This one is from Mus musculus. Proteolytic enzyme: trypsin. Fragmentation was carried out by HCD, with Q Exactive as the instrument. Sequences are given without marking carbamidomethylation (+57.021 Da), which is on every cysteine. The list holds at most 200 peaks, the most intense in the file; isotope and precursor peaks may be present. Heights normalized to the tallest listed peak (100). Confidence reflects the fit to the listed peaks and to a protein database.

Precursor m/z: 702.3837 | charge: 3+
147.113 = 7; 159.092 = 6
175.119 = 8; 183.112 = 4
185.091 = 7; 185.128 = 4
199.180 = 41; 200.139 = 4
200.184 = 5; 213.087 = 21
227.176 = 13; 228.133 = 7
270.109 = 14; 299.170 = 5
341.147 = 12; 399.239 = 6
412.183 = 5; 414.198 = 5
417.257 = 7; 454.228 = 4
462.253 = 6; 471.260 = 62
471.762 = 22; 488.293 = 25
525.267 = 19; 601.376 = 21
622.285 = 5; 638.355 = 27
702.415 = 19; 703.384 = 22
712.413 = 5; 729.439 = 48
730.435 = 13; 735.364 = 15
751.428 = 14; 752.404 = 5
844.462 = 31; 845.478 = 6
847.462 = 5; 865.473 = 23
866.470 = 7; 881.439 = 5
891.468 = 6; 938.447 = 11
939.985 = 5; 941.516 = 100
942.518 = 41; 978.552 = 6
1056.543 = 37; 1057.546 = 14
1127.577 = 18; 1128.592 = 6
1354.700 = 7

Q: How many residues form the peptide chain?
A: Length: 20 residues.

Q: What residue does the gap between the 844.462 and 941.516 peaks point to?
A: The gap equals 97.054 and corresponds to proline (P), which has a residue mass of 97.053.

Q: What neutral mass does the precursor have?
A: Neutral mass: 2104.129 Da; formula: (m/z − 1.00728) × 3.

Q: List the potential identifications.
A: LLGPDAAINLADPDGALAK[+114.0429]R (prob. 99%)

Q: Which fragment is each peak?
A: 175.119: y1; 185.091: internal PD-CO; 185.128: internal AI; 199.180: a2; 200.139: internal IN-CO; 200.184: a2 iso1; 213.087: internal PD; 227.176: b2; 228.133: internal IN; 270.109: internal GPD; 299.170: internal AIN; 341.147: internal GPDA; 414.198: internal NLAD; 417.257: y2; 454.228: internal PDGAL; 462.253: y8-H2O 2+; 471.260: y8 2+; 471.762: y8 2+ iso1; 488.293: y3; 525.267: internal PDGALA; 601.376: y4; 638.355: b7; 712.413: y6-NH3; 729.439: y6; 751.428: b8; 844.462: y7; 847.462: b9-H2O; 865.473: b9; 866.470: b9 iso1; 939.985: y18 2+; 941.516: y8; 942.518: y8 iso1; 978.552: b10; 1056.543: y9; 1057.546: y9 iso1; 1127.577: y10; 1354.700: y12

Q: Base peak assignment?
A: Ion y8 is the peak at m/z 941.516: the last 8 residues (PDGALAKR), charge 1+.

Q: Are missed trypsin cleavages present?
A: No, none.

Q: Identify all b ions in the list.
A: b2, b7, b8, b9 and b10.

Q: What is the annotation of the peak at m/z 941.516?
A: Assignment for m/z 941.516: y8, i.e. the last 8 residues (PDGALAKR), charge 1+.